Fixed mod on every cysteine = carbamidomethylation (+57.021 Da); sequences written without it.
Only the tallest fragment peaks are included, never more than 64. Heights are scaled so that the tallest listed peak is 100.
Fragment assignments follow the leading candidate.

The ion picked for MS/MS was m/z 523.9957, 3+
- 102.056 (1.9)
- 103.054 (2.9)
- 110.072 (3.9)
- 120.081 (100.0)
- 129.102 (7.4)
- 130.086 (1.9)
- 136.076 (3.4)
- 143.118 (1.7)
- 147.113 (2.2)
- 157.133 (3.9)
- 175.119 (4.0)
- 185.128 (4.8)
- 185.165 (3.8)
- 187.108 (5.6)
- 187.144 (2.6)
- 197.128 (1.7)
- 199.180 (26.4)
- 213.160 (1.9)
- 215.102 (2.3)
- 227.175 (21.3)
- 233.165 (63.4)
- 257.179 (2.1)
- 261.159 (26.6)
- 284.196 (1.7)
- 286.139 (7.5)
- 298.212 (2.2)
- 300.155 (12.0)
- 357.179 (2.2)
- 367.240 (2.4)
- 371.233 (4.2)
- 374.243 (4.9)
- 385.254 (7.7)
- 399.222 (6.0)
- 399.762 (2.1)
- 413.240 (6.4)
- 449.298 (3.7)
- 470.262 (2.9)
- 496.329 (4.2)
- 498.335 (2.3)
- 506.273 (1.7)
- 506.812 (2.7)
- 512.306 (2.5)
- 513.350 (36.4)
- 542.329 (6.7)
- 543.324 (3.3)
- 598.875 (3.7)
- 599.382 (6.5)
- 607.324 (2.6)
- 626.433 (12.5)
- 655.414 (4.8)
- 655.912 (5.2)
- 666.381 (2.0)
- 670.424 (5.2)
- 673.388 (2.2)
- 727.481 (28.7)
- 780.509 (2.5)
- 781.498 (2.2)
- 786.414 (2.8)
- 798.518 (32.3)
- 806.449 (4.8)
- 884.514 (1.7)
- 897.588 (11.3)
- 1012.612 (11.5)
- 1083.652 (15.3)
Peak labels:
- 147.113: y1 +K
- 513.350: y4 +PLR
- 257.179: y4++
- 626.433: y5 +L
- 727.481: y6 +T
- 798.518: y7 +A
- 399.762: y7++
- 897.588: y8 +V
- 449.298: y8++
- 1012.612: y9 +D
- 506.812: y9++
- 1083.652: y10 +A
- 542.329: y10++
- 598.875: y11++ +L
- 655.414: y12++ +L
- 261.159: b2 +FL
- 374.243: b3 +L
- 673.388: b6 +LAD
- 129.102: y1-H2O
- 130.086: y1-NH3
- 780.509: y7-H2O
- 781.498: y7-NH3
- 233.165: a2
- 157.133: internal-LA-CO
- 185.128: internal-LA
- 187.108: internal-DV-CO
- 199.180: internal-LL-CO
- 215.102: internal-DV
- 227.175: internal-LL
- 286.139: internal-ADV
- 298.212: internal-LLA
- 300.155: internal-LAD
- 357.179: internal-ADVA
- 399.222: internal-LADV
- 413.240: internal-LLAD
- 120.081: F immonium
- 655.912: y12++ M+1
Ranked matches:
1. FLLLADVATLPLRK - 0.99
Calculated mass: 1568.9654 Da
Matched intensity: 85%
Backbone bonds with an ion: 10 of 13
Source protein: Copper-transporting ATPase 2 (Atp7b, Q64446)
Organism: Mus musculus
Neutral mass: 1568.965 Da
Stretches of unproven order: F1-L2, P11-R13

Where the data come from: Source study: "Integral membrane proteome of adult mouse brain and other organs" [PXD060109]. In terms of species, the sample is from Mus musculus. Sample conditions: genotype: wild type; material: lung; extract: integral membrane fraction (carbonate-extracted); time: adult. Digestion was done with trypsin.